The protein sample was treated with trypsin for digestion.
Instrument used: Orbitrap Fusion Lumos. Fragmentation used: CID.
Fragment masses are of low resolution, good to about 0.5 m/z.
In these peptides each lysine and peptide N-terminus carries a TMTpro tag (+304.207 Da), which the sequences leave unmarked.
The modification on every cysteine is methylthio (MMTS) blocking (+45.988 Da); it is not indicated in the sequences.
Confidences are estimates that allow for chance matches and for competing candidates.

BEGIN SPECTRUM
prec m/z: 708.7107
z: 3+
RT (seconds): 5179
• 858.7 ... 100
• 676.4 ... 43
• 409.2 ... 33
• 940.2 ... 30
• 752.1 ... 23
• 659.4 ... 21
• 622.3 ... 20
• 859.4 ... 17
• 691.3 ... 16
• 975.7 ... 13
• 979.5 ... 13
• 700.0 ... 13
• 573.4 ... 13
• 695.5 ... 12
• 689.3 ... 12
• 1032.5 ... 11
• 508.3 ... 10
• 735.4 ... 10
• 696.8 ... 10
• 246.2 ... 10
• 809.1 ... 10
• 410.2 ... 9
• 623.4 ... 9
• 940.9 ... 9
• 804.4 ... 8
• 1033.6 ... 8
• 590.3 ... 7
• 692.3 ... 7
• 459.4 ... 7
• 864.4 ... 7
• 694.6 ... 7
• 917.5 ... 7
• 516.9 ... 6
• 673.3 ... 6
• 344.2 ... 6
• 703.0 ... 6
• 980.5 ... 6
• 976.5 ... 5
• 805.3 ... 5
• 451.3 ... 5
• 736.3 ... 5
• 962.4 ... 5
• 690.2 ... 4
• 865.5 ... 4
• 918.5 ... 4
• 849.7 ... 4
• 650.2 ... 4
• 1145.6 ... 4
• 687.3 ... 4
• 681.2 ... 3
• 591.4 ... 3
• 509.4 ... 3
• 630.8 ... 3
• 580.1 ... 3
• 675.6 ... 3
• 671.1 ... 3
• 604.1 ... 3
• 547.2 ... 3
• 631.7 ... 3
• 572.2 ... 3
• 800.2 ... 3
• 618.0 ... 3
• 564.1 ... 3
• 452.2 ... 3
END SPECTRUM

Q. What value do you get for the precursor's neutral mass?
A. 2123.110 Da, which is the difference m/z − 1.00728 multiplied by 3.

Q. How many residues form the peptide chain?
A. The peptide is 16 residues long.

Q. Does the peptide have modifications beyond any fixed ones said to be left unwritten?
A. Modifications to report: none.

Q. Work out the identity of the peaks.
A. 246.2 = y2, 409.2 = y3, 410.2 = y3 isotope, 508.3 = y4, 509.4 = y4 isotope, 573.4 = b8++, 590.3 = b3, 591.4 = b3 isotope, 622.3 = y5, 623.4 = y5 isotope, 630.8 = b9++, 689.3 = b4, 690.2 = b4 isotope, 695.5 = b10++, 735.4 = y6, 736.3 = y6 isotope, 752.1 = b11++, 804.4 = b5, 805.3 = b5 isotope, 809.1 = b12++, 858.7 = b13++, 864.4 = y7, 865.5 = y7 isotope, 917.5 = b6, 918.5 = b6 isotope, 940.2 = b14++, 975.7 = b15++, 979.5 = y8, 980.5 = y8 isotope, 1032.5 = b7, 1033.6 = b7 isotope, 1145.6 = b8

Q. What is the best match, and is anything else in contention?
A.
1) EGVVDLDLDELNVYAR (99%)

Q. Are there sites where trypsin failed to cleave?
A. No missed cleavages.

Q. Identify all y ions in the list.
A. y2, y3, y4, y5, y6, y7 and y8.

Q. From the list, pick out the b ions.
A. b3, b4, b5, b6, b7, b8, b9, b10, b11, b12, b13, b14 and b15.

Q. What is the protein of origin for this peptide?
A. Nucleotidyltransferase MB21D2 (MB21D2, Q8IYB1), residues 95 to 110.